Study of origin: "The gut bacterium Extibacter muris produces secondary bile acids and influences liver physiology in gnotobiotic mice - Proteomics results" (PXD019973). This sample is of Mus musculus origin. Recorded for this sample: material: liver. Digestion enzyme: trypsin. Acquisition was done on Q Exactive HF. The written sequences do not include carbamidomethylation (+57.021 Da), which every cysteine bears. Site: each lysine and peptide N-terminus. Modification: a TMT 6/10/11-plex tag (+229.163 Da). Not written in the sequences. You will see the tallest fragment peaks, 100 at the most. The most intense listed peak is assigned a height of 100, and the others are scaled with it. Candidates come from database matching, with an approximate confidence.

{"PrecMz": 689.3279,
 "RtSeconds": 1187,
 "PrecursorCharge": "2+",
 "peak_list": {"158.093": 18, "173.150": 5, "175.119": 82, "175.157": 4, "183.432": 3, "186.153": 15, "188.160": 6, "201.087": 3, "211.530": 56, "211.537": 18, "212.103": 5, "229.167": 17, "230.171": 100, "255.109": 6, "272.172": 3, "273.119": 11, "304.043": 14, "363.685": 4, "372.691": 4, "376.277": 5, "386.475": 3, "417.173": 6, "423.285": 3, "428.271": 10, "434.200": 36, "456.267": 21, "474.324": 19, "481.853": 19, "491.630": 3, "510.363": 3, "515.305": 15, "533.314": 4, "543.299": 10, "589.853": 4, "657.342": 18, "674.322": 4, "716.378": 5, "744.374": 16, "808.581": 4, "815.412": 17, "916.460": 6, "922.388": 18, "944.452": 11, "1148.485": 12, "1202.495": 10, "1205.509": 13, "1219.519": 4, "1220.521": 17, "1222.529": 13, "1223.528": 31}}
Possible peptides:
- PESNSAEGSDR	0.99
Precursor mass error: +3.0 ppm
Explained intensity: 54%
Measured neutral mass: 1376.641 Da
Peaks accounted for: y1 at 175.119, y4 at 434.200, y9 at 922.388, b2 at 456.267, b3 at 543.299, b4 at 657.342, b5 at 744.374, b6 at 815.412, b7 at 944.452, y1-17 at 158.093, y2-17 at 273.119, y4-17 at 417.173, a2 at 428.271, a3 at 515.305, a5 at 716.378, a7 at 916.460, tag ion at 230.171